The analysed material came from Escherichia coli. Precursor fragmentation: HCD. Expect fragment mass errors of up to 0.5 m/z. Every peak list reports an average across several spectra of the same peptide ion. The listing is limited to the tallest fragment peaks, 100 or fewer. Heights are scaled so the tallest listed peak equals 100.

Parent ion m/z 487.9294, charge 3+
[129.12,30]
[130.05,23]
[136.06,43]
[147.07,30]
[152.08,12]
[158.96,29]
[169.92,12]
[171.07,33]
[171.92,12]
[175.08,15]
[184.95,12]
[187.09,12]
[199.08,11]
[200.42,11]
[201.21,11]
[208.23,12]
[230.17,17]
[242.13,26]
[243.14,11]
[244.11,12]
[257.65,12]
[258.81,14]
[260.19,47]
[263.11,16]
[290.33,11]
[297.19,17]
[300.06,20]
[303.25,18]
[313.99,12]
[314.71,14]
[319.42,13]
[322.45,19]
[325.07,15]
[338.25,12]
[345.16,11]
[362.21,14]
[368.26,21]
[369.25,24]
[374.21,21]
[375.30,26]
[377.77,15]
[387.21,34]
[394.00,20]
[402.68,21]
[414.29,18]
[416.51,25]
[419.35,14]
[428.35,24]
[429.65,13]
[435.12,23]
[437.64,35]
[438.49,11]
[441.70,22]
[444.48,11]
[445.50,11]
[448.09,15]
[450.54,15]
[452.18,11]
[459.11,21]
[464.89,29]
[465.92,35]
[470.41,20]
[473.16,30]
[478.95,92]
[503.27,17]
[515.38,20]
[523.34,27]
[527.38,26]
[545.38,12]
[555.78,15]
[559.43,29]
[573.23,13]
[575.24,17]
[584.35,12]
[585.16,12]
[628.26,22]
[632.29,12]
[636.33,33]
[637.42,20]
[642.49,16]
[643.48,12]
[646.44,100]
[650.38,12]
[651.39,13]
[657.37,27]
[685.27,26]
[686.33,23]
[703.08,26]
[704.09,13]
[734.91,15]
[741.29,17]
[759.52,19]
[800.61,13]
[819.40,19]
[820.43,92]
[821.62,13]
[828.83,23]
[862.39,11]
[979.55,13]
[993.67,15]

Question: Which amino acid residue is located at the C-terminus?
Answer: K, that is, lysine.

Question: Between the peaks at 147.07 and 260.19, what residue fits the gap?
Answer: The gap comes to 113.12. The residue that fits is leucine or isoleucine (L/I), residue mass 113.08.

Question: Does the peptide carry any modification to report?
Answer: None to report.

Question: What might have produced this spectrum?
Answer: QPAWGYISALDLK (confidence 99%)

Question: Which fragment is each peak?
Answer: y1 = 147.07; y2 = 260.19; y3 = 375.30; y5 = 559.43; y6 = 646.44; y7 = 759.52; y9 = 979.55; b3 = 297.19; y1-H2O = 129.12; b9-H2O++ = 478.95; Y immonium = 136.06; W immonium = 158.96

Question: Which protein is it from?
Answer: Quinoprotein glucose dehydrogenase (gcd, P15877), residues 666 to 678.